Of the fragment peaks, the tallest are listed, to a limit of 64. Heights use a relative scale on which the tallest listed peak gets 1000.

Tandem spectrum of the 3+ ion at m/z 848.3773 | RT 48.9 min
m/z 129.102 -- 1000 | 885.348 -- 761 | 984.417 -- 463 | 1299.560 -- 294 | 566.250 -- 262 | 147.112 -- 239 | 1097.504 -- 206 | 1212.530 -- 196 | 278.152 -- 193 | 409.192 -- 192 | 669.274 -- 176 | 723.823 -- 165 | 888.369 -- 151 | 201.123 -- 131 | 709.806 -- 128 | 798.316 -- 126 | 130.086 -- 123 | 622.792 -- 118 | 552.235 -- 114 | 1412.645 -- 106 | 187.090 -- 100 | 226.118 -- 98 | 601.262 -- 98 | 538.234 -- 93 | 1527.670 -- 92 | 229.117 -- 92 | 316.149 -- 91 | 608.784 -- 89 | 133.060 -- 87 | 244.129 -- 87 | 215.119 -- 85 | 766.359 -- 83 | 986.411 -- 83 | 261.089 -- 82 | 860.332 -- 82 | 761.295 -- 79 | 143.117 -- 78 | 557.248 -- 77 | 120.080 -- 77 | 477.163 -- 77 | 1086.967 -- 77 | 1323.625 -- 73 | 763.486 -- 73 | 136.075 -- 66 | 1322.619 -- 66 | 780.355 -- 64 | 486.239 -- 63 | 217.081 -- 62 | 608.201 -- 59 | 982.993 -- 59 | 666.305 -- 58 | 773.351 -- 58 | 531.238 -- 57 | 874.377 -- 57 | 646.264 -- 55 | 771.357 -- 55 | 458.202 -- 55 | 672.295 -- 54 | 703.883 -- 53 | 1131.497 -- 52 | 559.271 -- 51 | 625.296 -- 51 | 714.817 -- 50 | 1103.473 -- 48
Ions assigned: 147.112 (y1 +K) | 278.152 (y2 +M) | 409.192 (y3 +M) | 538.234 (y4 +E) | 669.274 (y5 +M) | 798.316 (y6 +E) | 885.348 (y7 +S) | 984.417 (y8 +V) | 1097.504 (y9 +L) | 1212.530 (y10 +D) | 1299.560 (y11 +S) | 1412.645 (y12 +L) | 1527.670 (y13 +D) | 486.239 (b4) | 601.262 (b5 +D) | 672.295 (b6 +A) | 773.351 (b7 +T) | 888.369 (b8 +D) | 1131.497 (b10 +KD) | 566.250 (b10²⁺) | 622.792 (b11²⁺ +L) | 666.305 (b12²⁺ +S) | 723.823 (b13²⁺ +D) | 780.355 (b14²⁺ +L) | 129.102 (y1-H2O) | 130.086 (y1-NH3) | 557.248 (b10-H2O²⁺) | 714.817 (b13-H2O²⁺) | 771.357 (b14-H2O²⁺) | 201.123 (int. LS) | 217.081 (int. TD) | 226.118 (int. KD[Dehydrated]) | 229.117 (int. DL) | 244.129 (int. DK) | 261.089 (int. EM) | 316.149 (int. DLS) | 477.163 (int. SEME)
First choice: M[Oxidation]LKD[Dehydrated]DATDKDLSDLVSEMEMMK [0.50] or M[Oxidation]LKDD[Dehydrated]ATDKDLSDLVSEMEMMK [0.25]
Positional isomers that this scan does not fully resolve.
Precursor neutral mass: 2542.110 Da

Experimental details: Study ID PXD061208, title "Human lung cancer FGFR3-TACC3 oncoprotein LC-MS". The material is from Homo sapiens. The sample: strain: A549; material: cell lysate immunoprecipitate; genotype: FGFR3 overexpression; extract: anti-FLAG immunoprecipitation. Enzyme used for proteolysis: trypsin. Spectra were acquired by HCD fragmentation; the instrument was Orbitrap Exploris 480.